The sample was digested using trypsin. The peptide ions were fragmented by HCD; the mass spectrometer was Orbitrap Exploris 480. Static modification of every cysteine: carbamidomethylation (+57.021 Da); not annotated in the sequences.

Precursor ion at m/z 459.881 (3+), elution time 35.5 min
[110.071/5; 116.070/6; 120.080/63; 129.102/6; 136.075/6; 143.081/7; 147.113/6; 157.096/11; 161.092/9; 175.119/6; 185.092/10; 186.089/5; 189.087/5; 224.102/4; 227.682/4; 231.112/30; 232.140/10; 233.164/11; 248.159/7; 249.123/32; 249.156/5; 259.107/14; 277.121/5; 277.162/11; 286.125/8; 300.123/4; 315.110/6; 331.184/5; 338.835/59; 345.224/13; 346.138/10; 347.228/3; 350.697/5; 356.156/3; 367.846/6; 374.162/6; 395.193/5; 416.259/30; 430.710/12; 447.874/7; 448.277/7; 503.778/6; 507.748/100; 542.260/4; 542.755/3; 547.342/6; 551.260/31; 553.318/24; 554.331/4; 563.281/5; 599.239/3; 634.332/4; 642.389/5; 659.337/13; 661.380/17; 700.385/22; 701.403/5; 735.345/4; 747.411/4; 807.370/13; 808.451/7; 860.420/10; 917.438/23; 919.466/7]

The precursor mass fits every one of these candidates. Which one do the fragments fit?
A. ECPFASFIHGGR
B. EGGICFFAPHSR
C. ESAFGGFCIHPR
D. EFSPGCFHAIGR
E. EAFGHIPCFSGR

Option: D; peptide: EFSPGCFHAIGR.

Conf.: firm, 99%
Identified fragments:
175.119,y1
232.140,y2
345.224,y3
416.259,y4
553.318,y5
277.162,y5++
700.385,y6
350.697,y6++
860.420,y7
430.710,y7++
917.438,y8
507.748,y9++
338.835,y9+++
551.260,y10++
367.846,y10+++
277.121,b2
542.260,y10-H2O++
542.755,y10-NH3++
259.107,b2-H2O
346.138,b3-H2O
249.123,a2
157.096,internal SP-CO
185.092,internal SP
315.110,internal PGC
599.239,internal PGCFH
110.071,imm H
120.080,imm F